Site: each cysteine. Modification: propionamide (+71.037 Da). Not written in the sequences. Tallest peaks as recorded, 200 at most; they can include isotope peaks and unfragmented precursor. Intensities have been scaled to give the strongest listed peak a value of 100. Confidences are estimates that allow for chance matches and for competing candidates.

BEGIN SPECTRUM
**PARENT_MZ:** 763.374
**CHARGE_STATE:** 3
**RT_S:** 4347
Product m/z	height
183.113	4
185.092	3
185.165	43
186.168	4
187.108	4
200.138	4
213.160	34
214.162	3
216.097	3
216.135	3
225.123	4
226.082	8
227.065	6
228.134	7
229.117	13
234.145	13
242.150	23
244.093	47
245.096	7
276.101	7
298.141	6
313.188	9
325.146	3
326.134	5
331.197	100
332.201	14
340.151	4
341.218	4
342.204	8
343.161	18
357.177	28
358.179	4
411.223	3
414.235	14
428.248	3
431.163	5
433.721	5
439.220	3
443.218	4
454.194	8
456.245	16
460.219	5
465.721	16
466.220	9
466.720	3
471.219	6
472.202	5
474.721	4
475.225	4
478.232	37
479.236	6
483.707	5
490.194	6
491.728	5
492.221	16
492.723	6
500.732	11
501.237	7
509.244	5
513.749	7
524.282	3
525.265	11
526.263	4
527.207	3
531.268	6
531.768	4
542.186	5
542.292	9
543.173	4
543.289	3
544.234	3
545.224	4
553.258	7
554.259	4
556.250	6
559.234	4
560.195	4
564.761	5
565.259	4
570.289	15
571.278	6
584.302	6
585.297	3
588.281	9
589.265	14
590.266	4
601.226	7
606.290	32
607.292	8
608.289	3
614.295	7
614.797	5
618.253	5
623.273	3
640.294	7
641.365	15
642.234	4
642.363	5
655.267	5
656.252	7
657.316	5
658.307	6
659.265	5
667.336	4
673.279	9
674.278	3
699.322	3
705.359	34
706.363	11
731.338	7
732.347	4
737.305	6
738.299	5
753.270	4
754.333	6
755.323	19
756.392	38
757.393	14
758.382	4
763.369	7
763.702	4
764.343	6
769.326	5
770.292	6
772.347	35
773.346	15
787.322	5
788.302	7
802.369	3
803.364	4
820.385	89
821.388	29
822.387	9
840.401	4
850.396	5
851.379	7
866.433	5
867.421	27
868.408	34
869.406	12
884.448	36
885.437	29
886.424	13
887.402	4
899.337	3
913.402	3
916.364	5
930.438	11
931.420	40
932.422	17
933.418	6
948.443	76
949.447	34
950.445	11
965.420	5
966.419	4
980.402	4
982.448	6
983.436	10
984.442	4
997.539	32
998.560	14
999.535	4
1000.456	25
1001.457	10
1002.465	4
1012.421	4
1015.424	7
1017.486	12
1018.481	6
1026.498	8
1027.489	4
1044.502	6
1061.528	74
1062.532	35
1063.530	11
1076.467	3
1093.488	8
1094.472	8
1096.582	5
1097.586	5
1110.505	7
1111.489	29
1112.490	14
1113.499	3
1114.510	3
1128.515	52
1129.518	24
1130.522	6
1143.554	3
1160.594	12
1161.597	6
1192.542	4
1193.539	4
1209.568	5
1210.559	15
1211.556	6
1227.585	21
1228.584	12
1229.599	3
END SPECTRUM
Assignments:
  185.092 internal PS
  185.165 a2
  186.168 a2 13C
  200.138 internal QV-CO
  213.160 b2
  214.162 b2 13C
  216.097 internal EN-CO
  216.135 y2-H2O
  226.082 internal EN-H2O
  228.134 internal QV
  229.117 internal DL
  234.145 y2
  242.150 internal LQ
  244.093 internal EN
  245.096 internal M(+15.99)P
  276.101 internal QM(+15.99)
  313.188 y3-H2O
  331.197 y3
  332.201 y3 13C
  341.218 internal QVL
  342.204 b3
  343.161 internal DQV
  357.177 internal LEN
  358.179 internal LEN 13C
  414.235 y4-CH4SO
  428.248 a4
  439.220 b4-NH3
  456.245 b4
  460.219 y4-H2O
  465.721 y8-H2O²⁺
  466.220 y8-H2O²⁺ 13C
  466.720 y8-H2O²⁺ 13C2
  471.219 internal LENN
  472.202 internal DLDQ
  474.721 y8²⁺
  475.225 y8²⁺ 13C
  478.232 y4
  479.236 y4 13C
  490.194 internal DVQM(+15.99)
  531.268 y9²⁺
  531.768 y9²⁺ 13C
  542.292 a5
  553.258 b5-NH3
  554.259 b5-NH3 13C
  570.289 b5
  588.281 y5-H2O
  589.265 y5-NH3
  590.266 y5-NH3 13C
  606.290 y5
  607.292 y5 13C
  640.294 b6-NH3
  641.365 y6-CH4SO
  642.363 y6-CH4SO 13C
  657.316 b6
  705.359 y6
  706.363 y6 13C
  754.333 b7-H2O
  755.323 b7-NH3
  756.392 y7-CH4SO
  757.393 y7-CH4SO 13C
  763.369 parent³⁺
  763.702 parent³⁺ 13C
  772.347 b7
  773.346 b7 13C
  802.369 y7-H2O
  803.364 y7-NH3
  820.385 y7
  821.388 y7 13C
  822.387 y7 13C2
  867.421 b8-H2O
  868.408 b8-NH3
  869.406 b8-NH3 13C
  884.448 y8-CH4SO
  885.437 b8
  930.438 y8-H2O
  931.420 y8-NH3
  932.422 y8-NH3 13C
  933.418 y8-NH3 13C2
  948.443 y8
  949.447 y8 13C
  950.445 y8 13C2
  982.448 b9-H2O
  983.436 b9-NH3
  984.442 b9-NH3 13C
  1000.456 b9
  1001.457 b9 13C
  1002.465 b9 13C2
  1044.502 y9-NH3
  1061.528 y9
  1062.532 y9 13C
  1063.530 y9 13C2
  1110.505 b10-H2O
  1111.489 b10-NH3
  1112.490 b10-NH3 13C
  1113.499 b10-NH3 13C2
  1114.510 b10-NH3 13C3
  1128.515 b10
  1129.518 b10 13C
  1130.522 b10 13C2
  1160.594 y10
  1161.597 y10 13C
  1209.568 b11-H2O
  1210.559 b11-NH3
  1211.556 b11-NH3 13C
  1227.585 b11
  1228.584 b11 13C
Assignment: VLENNSDLDQVLQDVQM(+15.99)PSK (0.99)
PTMs: oxidation on M17; Formula: C95H158N26O37S; Calculated mass: 2287.1002 Da; Backbone bonds with an ion: 17 of 19; Source protein: Dipeptidyl peptidase 4 (DPP4, P81425); Species: Bos taurus

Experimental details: Taxon: Bos taurus. Kidney cortex and medulla powder was lysed, separated by SDS-PAGE, and each lane cut into 10 slices for in-gel trypsin digestion. Peptides were run on EASY-nLC 1200 C18 nanoLC with a Q Exactive HF Orbitrap; slice data merged per animal. Experimental condition: strain: German Holstein; material: kidney cortex and medulla; medium: total mixed ration, 15% crude protein. Digest: trypsin. Mass spectrometer used: Q Exactive HF.